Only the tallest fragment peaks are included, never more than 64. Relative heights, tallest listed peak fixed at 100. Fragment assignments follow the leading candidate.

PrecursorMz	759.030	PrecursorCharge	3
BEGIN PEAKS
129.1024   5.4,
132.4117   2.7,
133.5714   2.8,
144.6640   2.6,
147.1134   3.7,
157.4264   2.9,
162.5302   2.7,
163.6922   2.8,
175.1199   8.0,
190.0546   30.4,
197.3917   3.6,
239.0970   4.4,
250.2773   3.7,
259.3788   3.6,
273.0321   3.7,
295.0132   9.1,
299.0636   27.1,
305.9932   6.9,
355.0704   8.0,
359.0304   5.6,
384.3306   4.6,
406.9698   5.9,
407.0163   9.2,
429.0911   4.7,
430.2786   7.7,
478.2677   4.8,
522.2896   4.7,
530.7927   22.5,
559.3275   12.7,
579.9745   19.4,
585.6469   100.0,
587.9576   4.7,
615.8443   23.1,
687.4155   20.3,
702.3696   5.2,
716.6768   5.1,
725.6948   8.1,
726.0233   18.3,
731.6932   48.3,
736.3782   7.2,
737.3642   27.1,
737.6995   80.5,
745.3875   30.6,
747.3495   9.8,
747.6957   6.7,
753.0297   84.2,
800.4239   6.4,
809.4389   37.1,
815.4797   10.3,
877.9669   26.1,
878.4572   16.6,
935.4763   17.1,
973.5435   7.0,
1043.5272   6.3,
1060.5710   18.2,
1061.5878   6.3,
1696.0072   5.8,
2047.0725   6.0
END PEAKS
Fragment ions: 175.1199: y1, 430.2786: y4, 559.3275: y5, 687.4155: y6, 815.4797: y7, 973.5435: y9, 1060.5710: y10, 530.7927: y10++, 615.8443: y12++, 745.3875: y15++, 809.4389: y16++, 877.9669: y17++, 478.2677: y9-H2O++, 736.3782: y15-H2O++, 800.4239: y16-H2O++, 737.6995: precursor-CH4SO+++, 753.0297: precursor-H2O+++
Candidate: [Carbamyl]-M[Oxidation]ESNHKSGDGLSGTQKEAALR, probability 0.90
Modifications: carbamylation on the N-terminus and oxidation on M1; Calculated monoisotopic mass: 2274.0659 Da; Share of listed intensity explained: 46%; Measured neutral mass: 2274.068 Da; Order taken from the database: M1-N4, S7-D9, G10-L11, G13-T14, A18-L20

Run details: Source species: Homo sapiens. Proteins were proteolysed with trypsin. MS2 fragmentation method: HCD.